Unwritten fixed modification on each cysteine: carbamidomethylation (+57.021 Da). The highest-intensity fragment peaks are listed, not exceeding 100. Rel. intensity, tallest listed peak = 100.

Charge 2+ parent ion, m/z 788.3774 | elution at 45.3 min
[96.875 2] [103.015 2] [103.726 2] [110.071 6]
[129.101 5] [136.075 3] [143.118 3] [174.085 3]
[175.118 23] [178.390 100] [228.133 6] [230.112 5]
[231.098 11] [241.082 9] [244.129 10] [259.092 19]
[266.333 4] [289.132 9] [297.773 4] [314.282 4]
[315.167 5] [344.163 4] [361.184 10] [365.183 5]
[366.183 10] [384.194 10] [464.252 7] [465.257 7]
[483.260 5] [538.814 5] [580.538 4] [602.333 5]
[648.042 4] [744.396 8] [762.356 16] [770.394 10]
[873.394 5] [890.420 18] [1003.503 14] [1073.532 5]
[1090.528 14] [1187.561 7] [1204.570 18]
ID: EEINSLQCQLGER (firm)
Formula: C63H106N20O25S
Error: +2.8 ppm
Explained intensity: 43%
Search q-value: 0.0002
Protein: Keratin, type I cytoskeletal 39 (KRT39, Q6A163)
Protein positions: 236-248
Taxon: Homo sapiens
Measured neutral mass: 1574.740 Da
Peaks accounted for: {"175.118": "y1", "361.184": "y3", "602.333": "y5", "762.356": "y6", "890.420": "y7", "1003.503": "y8", "1090.528": "y9", "1204.570": "y10", "259.092": "b2", "344.163": "y3-NH3", "873.394": "y7-NH3", "1187.561": "y10-NH3", "241.082": "b2-H2O", "231.098": "a2", "228.133": "internal IN", "315.167": "internal INS"}

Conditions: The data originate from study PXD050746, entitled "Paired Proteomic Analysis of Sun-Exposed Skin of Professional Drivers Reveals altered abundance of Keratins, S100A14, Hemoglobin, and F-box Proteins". In terms of species, the sample is from Homo sapiens. The sample was digested using trypsin. Precursors were fragmented using HCD; instrument: Orbitrap Fusion Lumos.